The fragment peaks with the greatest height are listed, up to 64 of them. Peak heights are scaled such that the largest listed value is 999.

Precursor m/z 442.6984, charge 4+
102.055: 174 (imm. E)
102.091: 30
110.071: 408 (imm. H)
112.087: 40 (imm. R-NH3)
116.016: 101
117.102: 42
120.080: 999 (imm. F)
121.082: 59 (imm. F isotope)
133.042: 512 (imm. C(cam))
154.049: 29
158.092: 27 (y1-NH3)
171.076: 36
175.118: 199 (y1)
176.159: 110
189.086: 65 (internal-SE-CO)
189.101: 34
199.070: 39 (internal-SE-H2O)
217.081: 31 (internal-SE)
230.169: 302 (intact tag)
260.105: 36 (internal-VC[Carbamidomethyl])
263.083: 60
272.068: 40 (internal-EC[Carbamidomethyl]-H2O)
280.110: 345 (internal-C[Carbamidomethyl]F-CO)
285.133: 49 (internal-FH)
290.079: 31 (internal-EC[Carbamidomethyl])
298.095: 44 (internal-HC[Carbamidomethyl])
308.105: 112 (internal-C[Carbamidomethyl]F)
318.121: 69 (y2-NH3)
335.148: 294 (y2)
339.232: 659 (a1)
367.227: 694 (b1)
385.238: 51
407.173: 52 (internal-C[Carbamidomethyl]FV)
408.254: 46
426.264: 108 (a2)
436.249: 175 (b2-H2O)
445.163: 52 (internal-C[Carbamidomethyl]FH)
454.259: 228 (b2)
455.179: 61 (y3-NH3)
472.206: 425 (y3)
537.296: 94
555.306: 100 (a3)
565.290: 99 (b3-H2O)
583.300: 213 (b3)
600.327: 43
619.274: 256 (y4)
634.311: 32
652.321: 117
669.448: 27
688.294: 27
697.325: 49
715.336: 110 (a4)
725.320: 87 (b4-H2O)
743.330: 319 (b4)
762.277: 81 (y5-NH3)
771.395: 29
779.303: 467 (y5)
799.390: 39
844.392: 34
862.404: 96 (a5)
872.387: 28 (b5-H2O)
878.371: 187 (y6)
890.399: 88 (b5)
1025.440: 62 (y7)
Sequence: [TMT6plex]-HSEC[Carbamidomethyl]FVC[Carbamidomethyl]FHC[Carbamidomethyl]R 0.99
Modifications: a TMT 6/10/11-plex tag on the N-terminus, carbamidomethylation on C4, carbamidomethylation on C7 and carbamidomethylation on C10
Formula: C72[13C]4H111N22[15N]O20S3
Calculated monoisotopic mass: 1766.7642 Da
Precursor mass error: +0.1 ppm
Matched intensity: 89%
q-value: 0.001
From protein: LIM zinc-binding domain-containing protein (NEMVEDRAFT_v1g127058, A7SQ31)
Protein positions: 9-19

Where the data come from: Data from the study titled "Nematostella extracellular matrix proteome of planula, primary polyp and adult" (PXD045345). Species of origin: Nematostella vectensis. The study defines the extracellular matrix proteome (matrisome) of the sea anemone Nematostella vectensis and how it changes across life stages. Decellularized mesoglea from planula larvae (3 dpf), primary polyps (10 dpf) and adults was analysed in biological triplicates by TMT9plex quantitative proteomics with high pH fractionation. The sample: material: decellularized mesoglea (extracellular matrix). For digestion, trypsin was used. Spectra were acquired on Q Exactive.